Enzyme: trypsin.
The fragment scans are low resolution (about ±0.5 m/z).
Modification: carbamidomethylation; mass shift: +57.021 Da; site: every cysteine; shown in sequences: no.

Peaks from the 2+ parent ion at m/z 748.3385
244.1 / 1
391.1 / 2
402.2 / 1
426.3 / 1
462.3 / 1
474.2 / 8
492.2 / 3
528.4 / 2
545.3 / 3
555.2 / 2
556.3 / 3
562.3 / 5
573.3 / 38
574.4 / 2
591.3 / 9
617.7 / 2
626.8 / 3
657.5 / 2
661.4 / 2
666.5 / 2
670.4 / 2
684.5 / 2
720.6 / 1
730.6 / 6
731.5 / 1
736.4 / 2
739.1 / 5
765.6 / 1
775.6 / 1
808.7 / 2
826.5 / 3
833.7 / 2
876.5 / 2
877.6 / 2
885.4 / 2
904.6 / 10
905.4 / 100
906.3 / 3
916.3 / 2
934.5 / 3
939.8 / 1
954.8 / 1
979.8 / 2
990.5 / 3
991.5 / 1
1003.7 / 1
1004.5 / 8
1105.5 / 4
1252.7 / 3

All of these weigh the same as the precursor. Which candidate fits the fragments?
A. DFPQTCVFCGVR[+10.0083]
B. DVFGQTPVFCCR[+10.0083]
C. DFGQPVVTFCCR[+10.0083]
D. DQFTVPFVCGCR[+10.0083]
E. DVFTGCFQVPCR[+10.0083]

D (DQFTVPFVCGCR[+10.0083]).

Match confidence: 99%
Fragment ions:
905.4: y7
573.3: b5-H2O
591.3: b5
474.2: b4-H2O
1004.5: y8
562.3: y4
1105.5: y9
492.2: b4
934.5: b8
906.3: y7 13C
1252.7: y10
626.8: y10(2+)
545.3: y4-NH3
391.1: b3
402.2: y3